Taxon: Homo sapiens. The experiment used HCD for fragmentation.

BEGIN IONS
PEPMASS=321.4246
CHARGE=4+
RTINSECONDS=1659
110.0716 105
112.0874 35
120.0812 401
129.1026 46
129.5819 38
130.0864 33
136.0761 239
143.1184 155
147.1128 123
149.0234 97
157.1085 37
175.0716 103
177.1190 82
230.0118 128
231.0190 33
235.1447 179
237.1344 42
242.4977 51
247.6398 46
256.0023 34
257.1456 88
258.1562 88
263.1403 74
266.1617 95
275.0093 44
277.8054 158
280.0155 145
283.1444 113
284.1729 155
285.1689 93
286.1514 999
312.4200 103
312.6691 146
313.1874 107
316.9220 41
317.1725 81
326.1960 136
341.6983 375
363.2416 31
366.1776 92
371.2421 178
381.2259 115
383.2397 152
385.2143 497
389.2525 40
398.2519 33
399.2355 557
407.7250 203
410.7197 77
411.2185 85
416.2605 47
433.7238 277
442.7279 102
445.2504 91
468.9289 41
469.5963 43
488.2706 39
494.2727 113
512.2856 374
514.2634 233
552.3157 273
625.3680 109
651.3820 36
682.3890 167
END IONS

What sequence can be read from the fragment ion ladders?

At charge 4+, a precursor m/z of 321.4246 gives a neutral mass of 1281.669 Da.

y series, C-terminal end first, starting from the mass of water plus a proton (19.018):
y1 147.1128: +128.0950 = K
y2 284.1729: +137.0601 = H
y3 383.2397: +99.0668 = V
y4 512.2856: +129.0459 = E
y5 625.3680: +113.0824 = L/I
y6 682.3890: +57.0210 = G
Step from the final y ion to the whole peptide (MH+): 600.29 = a gap (residues unknown)

b ladder from the N-terminus, baseline proton = 1.007:
b2 286.1514: +285.1441 = a gap that may be E + R, or V + W (this step gives no order)
b3 399.2355: +113.0841 = L/I
b4 514.2634: +115.0279 = D

Between the cleavages of b 514.2634 and y 682.3890, by the precursor mass: 87.03 = S

Partial sequence: <285.1441>LDSGLEVHK. L = Leu or Ile.

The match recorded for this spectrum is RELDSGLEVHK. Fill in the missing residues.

Gap 285.1441 -> RE (285.144)
The peptide's calculated mass is 1281.668 Da.

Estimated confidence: 99%
Fragment annotation:
mz,ion
286.1514,b_2
399.2355,b_3
385.2143,y_7(2+)
341.6983,y_6(2+)
512.2856,y_4
433.7238,y_8-18(2+)
514.2634,b_4
371.2421,a_3
682.3890,y_6
284.1729,y_2
383.2397,y_3
147.1128,y_1
381.2259,b_3-18
494.2727,y_4-18
625.3680,y_5
313.1874,y_5(2+)
110.0716,immonium H
442.7279,y_8(2+)
266.1617,y_2-18
366.1776,int(EVH)
257.1456,y_7(3+)
258.1562,a_2
129.1026,y_1-18
247.6398,y_4-18(2+)
237.1344,int(VH)
316.9220,parent-18(4+)
112.0874,immonium R-17
130.0864,y_1-17